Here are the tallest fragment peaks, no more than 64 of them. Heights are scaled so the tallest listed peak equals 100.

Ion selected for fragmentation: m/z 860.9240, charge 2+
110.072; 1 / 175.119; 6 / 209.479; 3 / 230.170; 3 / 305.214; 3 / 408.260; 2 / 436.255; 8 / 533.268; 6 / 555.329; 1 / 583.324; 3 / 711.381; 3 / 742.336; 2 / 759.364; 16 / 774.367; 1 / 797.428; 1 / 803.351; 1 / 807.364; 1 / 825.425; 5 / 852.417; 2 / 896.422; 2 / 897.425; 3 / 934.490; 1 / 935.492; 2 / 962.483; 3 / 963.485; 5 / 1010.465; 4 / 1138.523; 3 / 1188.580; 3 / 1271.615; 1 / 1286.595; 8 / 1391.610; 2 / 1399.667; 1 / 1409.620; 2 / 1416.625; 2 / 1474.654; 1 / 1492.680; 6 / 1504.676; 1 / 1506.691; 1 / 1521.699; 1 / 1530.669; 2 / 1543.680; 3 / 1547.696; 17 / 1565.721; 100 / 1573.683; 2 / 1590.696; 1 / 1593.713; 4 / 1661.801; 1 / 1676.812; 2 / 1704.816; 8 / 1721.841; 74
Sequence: [TMTpro]-MFQNHPETQER
Chance of being right: 99%
Next best: none in contention
Calculated monoisotopic mass: 1719.8323 Da | Intensity explained: 24% | Bonds covered: 7 of 10 | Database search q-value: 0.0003 | From protein: Myoglobin (MB, A0A9F2N9H4) | Taxon: Python bivittatus | Precursor neutral mass: 1719.833 Da
Fragment ions:
110.072; 1 = immonium H / 175.119; 6 = y1 / 209.479; 3 = n/a / 230.170; 3 = n/a / 305.214; 3 = intact tag / 408.260; 2 = a1 / 436.255; 8 = b1 / 533.268; 6 = y4 / 555.329; 1 = a2 / 583.324; 3 = b2 / 711.381; 3 = b3 / 742.336; 2 = y6-NH3 / 759.364; 16 = y6 / 774.367; 1 = n/a / 797.428; 1 = a4 / 803.351; 1 = n/a / 807.364; 1 = n/a / 825.425; 5 = b4 / 852.417; 2 = prec-NH3 2+ / 896.422; 2 = y7 / 897.425; 3 = n/a / 934.490; 1 = a5 / 935.492; 2 = n/a / 962.483; 3 = b5 / 963.485; 5 = n/a / 1010.465; 4 = y8 / 1138.523; 3 = y9 / 1188.580; 3 = b7 / 1271.615; 1 = b8-H2O / 1286.595; 8 = n/a / 1391.610; 2 = n/a / 1399.667; 1 = b9-H2O / 1409.620; 2 = n/a / 1416.625; 2 = n/a / 1474.654; 1 = n/a / 1492.680; 6 = n/a / 1504.676; 1 = n/a / 1506.691; 1 = n/a / 1521.699; 1 = n/a / 1530.669; 2 = n/a / 1543.680; 3 = n/a / 1547.696; 17 = n/a / 1565.721; 100 = n/a / 1573.683; 2 = n/a / 1590.696; 1 = n/a / 1593.713; 4 = n/a / 1661.801; 1 = n/a / 1676.812; 2 = n/a / 1704.816; 8 = n/a / 1721.841; 74 = n/a

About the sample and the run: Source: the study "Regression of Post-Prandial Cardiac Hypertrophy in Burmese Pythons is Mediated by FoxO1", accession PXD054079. The sample material stems from Python bivittatus. Experimental condition: material: heart ventricle tissue; mixed: pooled feeding timepoints (TMT multiplex). Peptides were generated by digestion with trypsin. Instrument = Q Exactive HF-X. These are deconvoluted peaks, so an ion of higher charge, the precursor included, can appear at its 1+ m/z.